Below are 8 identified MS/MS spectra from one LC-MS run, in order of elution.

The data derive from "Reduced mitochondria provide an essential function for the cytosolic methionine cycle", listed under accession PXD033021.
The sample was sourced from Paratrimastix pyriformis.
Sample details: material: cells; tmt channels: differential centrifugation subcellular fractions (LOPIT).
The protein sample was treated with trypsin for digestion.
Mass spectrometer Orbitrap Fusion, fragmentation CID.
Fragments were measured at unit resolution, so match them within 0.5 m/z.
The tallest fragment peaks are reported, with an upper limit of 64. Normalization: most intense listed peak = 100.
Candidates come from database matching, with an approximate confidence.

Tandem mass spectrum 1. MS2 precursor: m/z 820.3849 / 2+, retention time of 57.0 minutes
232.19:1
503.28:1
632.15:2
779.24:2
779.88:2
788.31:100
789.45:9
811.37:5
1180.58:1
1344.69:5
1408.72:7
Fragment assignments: 232.19 is y2, 503.28 is b3, 779.24 is b5, 811.37 is precursor-H2O++, 1180.58 is b9, 1408.72 is b11
Match: (tmt)-AAMEM(ox)NGTEIDGR (confidence 90%)
Explained intensity: 13% | Source protein: RNA binding protein (PAPYR_1901, A0ABQ8UYD9) | Precursor neutral mass: 1638.755 Da

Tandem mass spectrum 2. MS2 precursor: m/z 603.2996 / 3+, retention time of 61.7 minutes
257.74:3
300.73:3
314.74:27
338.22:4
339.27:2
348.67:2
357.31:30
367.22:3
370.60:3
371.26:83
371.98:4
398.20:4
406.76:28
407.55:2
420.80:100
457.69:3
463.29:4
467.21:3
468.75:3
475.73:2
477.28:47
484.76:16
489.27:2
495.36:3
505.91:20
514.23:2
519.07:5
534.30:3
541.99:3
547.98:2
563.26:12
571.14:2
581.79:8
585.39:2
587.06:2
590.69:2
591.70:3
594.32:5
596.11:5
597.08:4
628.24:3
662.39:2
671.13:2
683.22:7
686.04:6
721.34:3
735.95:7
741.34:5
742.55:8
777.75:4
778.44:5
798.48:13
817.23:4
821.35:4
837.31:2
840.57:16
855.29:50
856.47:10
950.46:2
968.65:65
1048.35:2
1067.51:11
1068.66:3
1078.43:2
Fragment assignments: 314.74 is b3++, 338.22 is y2, 367.22 is b1, 371.26 is b4++, 420.80 is b5++, 467.21 is y3, 477.28 is b6++, 484.76 is y8++, 505.91 is b7++, 514.23 is b2, 534.30 is y9++, 563.26 is b8++, 590.69 is y10++, 596.11 is y4, 628.24 is b3, 683.22 is y5, 721.34 is y12++, 735.95 is b11++, 741.34 is b4, 798.48 is y6, 840.57 is b5, 855.29 is y7, 856.47 is y7 M+1, 968.65 is y8, 1067.51 is y9, 1068.66 is y9 M+1
Match: (tmt)-HM(ox)NLVLGDSEEYR (confidence 99%)
Explained intensity: 75% | Source protein: Sm protein B (PAPYR_8010, A0ABQ8UBN9) | Precursor neutral mass: 1806.877 Da

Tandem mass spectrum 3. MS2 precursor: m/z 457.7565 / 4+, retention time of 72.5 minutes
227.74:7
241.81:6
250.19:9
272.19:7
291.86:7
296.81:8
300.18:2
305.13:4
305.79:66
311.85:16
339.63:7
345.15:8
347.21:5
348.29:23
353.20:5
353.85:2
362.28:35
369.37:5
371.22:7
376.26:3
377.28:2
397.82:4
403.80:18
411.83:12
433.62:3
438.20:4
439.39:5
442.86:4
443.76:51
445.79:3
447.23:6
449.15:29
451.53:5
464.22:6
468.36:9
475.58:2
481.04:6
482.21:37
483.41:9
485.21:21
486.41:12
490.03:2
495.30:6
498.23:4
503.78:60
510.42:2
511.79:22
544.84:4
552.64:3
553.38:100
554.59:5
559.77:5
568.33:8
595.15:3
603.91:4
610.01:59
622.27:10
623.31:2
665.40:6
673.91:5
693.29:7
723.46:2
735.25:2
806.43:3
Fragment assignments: 272.19 is y2, 305.79 is b3++, 311.85 is y5++, 345.15 is b1, 362.28 is b4++, 371.22 is y3, 403.80 is y7++, 411.83 is b5++, 464.22 is b2-H2O, 468.36 is y8++, 482.21 is b2, 485.21 is y4, 503.78 is y9++, 511.79 is b7++, 553.38 is y10++, 568.33 is b8++, 603.91 is b9++, 610.01 is y11++, 622.27 is y5, 623.31 is y5 M+1, 673.91 is y12++, 693.29 is y6, 806.43 is y7
Match: (tmt)-DHQIVAEIAHNVPR (confidence 99%)
Explained intensity: 65% | Source protein: Ribosome production factor 1 (PAPYR_6219, A0ABQ8UI52) | Precursor neutral mass: 1826.997 Da

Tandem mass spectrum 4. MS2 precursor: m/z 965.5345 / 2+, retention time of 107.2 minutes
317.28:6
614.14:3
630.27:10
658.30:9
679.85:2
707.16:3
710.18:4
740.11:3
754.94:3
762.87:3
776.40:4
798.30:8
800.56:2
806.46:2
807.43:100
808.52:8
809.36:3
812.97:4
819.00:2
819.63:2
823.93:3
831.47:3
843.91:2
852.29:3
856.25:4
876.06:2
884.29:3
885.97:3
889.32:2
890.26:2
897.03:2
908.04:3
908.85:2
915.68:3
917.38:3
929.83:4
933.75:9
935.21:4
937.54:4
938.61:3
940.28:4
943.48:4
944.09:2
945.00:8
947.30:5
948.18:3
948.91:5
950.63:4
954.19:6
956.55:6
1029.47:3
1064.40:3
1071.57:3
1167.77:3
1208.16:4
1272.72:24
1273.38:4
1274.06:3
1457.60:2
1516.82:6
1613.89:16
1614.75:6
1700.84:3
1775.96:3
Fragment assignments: 317.28 is b1, 630.27 is a4, 658.30 is b4, 776.40 is y8, 807.43 is y17++, 956.55 is precursor-H2O++, 1272.72 is y14, 1516.82 is y16, 1613.89 is y17, 1614.75 is y17 M+1
Match: (tmt)-SPPFPGGATITLSGAATR (confidence 90%)
Explained intensity: 50% | Source protein: Fibronectin type-III domain-containing protein (PAPYR_4, A0ABQ8UWH0) | Precursor neutral mass: 1929.054 Da

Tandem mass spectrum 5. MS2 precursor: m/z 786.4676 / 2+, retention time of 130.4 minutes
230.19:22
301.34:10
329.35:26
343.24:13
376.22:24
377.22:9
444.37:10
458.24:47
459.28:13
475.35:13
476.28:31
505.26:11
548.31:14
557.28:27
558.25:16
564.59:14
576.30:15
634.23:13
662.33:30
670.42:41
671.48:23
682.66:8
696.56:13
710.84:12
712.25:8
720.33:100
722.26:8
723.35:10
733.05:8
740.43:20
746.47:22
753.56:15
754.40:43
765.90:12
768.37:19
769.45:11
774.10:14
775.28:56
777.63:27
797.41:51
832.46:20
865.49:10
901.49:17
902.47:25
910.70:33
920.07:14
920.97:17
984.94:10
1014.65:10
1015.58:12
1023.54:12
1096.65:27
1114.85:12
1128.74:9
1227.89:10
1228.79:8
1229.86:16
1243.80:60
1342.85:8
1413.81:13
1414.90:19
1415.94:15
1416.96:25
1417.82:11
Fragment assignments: 301.34 is a1, 329.35 is b1, 444.37 is y4, 458.24 is b2-H2O, 459.28 is b2-H2O M+1, 476.28 is b2, 662.33 is b3, 722.26 is y7-H2O, 740.43 is y7, 775.28 is b4, 777.63 is precursor-H2O++, 797.41 is y8, 832.46 is b5, 901.49 is a6, 910.70 is y9, 1096.65 is y10, 1128.74 is b8, 1243.80 is y11
Match: (tmt)-VFWLGPQAVVAR (confidence 99%)
Explained intensity: 38% | Source protein: Uncharacterized protein (PAPYR_6162, A0ABQ8UG00) | Precursor neutral mass: 1570.921 Da

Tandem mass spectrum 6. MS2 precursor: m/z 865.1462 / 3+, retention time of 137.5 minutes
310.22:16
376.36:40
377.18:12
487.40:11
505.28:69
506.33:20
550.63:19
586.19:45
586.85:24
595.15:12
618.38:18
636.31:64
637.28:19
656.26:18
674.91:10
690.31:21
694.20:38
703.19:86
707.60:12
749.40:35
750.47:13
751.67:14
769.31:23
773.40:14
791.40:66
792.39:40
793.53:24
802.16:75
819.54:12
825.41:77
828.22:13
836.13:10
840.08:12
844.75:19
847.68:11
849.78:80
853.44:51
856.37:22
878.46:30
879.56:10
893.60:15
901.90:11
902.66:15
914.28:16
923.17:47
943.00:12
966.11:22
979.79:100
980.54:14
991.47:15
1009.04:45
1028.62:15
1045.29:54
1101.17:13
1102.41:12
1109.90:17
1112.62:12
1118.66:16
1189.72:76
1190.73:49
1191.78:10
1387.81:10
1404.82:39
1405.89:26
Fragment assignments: 376.36 is y1, 377.18 is y1 M+1, 505.28 is y2, 506.33 is y2 M+1, 618.38 is y3-H2O, 636.31 is y3, 637.28 is y3 M+1, 690.31 is b4, 703.19 is y10++, 749.40 is y4, 750.47 is y4 M+1, 751.67 is b12++, 773.40 is b5-H2O, 791.40 is b5, 792.39 is b5 M+1, 802.16 is b13++, 853.44 is y13++, 878.46 is y5, 879.56 is y5 M+1, 901.90 is y14++, 923.17 is b15++, 979.79 is b16++, 991.47 is y6, 1045.29 is b17++, 1109.90 is b18++, 1118.66 is b8, 1189.72 is b9, 1190.73 is b9 M+1, 1387.81 is b11, 1404.82 is y10, 1405.89 is y10 M+1
Match: (tmt)-AILYTPETAPTNTLELMEK(tmt) (confidence 99%)
Explained intensity: 62% | Source protein: Endoplasmin (PAPYR_2601, A0ABQ8UPP2) | Precursor neutral mass: 2592.417 Da

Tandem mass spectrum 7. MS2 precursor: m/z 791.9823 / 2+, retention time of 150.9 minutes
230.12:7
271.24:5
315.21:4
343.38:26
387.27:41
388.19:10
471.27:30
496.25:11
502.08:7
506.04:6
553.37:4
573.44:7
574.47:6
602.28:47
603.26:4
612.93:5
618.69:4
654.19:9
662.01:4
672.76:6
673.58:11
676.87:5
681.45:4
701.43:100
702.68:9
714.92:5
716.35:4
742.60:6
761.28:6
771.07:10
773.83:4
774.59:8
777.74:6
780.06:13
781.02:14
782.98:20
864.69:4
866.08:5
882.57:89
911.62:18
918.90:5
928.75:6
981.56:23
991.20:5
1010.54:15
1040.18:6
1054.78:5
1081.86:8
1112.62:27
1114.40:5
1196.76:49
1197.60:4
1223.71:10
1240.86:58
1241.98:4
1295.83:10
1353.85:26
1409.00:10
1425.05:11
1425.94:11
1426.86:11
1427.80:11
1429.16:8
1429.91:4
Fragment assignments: 271.24 is y2-NH3, 315.21 is a1, 343.38 is b1, 387.27 is y3, 388.19 is y3 M+1, 471.27 is b2, 573.44 is y5, 602.28 is b3, 603.26 is b3 M+1, 673.58 is a4, 701.43 is b4, 782.98 is precursor-H2O++, 864.69 is y8-H2O, 882.57 is y8, 911.62 is b6, 981.56 is y9, 1010.54 is b7, 1081.86 is b8, 1112.62 is y10, 1196.76 is b9, 1197.60 is b9 M+1, 1223.71 is y11-NH3, 1240.86 is y11, 1241.98 is y11 M+1, 1295.83 is b10, 1409.00 is b11
Match: (tmt)-LQMVPLVADVLR (confidence 99%)
Explained intensity: 69% | Source protein: Dynein regulatory complex subunit 3 (PAPYR_6008, A0ABQ8UGE3) | Precursor neutral mass: 1581.950 Da

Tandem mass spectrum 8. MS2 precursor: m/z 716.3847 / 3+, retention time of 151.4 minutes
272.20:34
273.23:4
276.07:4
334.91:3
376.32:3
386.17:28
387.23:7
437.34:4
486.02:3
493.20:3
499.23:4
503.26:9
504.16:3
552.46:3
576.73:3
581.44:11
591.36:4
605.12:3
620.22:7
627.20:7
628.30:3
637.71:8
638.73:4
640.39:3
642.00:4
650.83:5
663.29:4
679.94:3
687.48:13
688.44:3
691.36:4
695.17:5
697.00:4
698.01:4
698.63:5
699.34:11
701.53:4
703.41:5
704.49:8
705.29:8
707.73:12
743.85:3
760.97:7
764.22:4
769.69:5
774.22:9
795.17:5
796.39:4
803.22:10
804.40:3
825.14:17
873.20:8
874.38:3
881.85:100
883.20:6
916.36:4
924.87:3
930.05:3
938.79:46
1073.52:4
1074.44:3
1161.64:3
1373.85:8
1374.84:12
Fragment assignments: 272.20 is y2, 386.17 is y3, 387.23 is y3 M+1, 499.23 is y4, 581.44 is b8++, 591.36 is b3, 627.20 is y5, 628.30 is y5 M+1, 637.71 is b9++, 687.48 is b10++, 704.49 is b4, 760.97 is b11++, 774.22 is y6, 803.22 is b5, 804.40 is b5 M+1, 825.14 is b12++, 873.20 is y7, 874.38 is y7 M+1, 881.85 is b13++, 938.79 is b14++, 1161.64 is b8, 1373.85 is b10
Match: (tmt)-FDVLVDNELVM(ox)QLNPR (confidence 99%)
Explained intensity: 64% | Source protein: Neutral alpha-glucosidase AB (PAPYR_5226, A0ABQ8UL30) | Precursor neutral mass: 2146.132 Da